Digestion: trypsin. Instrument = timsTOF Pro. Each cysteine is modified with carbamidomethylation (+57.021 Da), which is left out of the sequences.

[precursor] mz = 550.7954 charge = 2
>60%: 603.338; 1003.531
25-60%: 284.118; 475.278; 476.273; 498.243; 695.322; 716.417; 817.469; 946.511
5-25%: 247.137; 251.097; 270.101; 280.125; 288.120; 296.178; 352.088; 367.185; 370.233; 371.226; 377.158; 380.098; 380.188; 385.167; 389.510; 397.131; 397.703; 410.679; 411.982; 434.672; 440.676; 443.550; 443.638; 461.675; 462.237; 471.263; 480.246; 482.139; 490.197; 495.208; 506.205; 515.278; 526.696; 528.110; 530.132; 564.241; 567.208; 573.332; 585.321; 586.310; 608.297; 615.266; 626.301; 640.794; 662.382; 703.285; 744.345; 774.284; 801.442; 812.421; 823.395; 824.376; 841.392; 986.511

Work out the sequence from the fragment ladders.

A neutral mass of 1099.576 Da follows from the precursor at m/z 550.7954 with charge 2+.

The y series goes from the C-terminus, and its starting value is water plus a proton (19.018):
y? 475.278: +456.260 = an unresolved gap
y? 603.338: +128.060 = Q
y? 716.417: +113.079 = L/I
y? 817.469: +101.052 = T
y? 946.511: +129.042 = E
y? 1003.531: +57.020 = G
MH+ minus the last y ion: 97.05 = P

b ladder, read from the N-terminal end, beginning with a proton (1.007):
b? 284.118: +283.111 = an unresolved gap
b? 385.167: +101.049 = T
b? 498.243: +113.076 = L/I
b? 626.301: +128.058 = Q
b? 841.392: +215.091 = a gap that could be N + T, or Q + S
Delta (MH+ - H2O - last b): 241.18 = a gap that could be K + L/I

These singly charged ions give only part of the sequence: PGETLQ[215.091 Da][241.18 Da]. Any L could be I.

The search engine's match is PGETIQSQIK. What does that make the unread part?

The gap of 215.091 is SQ, calculated 215.091.
The gap of 241.18 is IK, calculated 241.179.
Total: 1099.587 Da calculated, 1099.576 Da from the precursor.

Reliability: 0.99
Peaks accounted for: b3+ (284.118), y3-NH3+ (371.226), b4+ (385.167), y4+ (475.278), b5-H2O+ (480.246), b5+ (498.243), y5-H2O+ (585.321), y5-NH3+ (586.310), y5+ (603.338), b6-H2O+ (608.297), b6+ (626.301), b7-H2O+ (695.322), y6+ (716.417), y7+ (817.469), b8-H2O+ (823.395), b8-NH3+ (824.376), b8+ (841.392), y8+ (946.511), y9-NH3+ (986.511), y9+ (1003.531)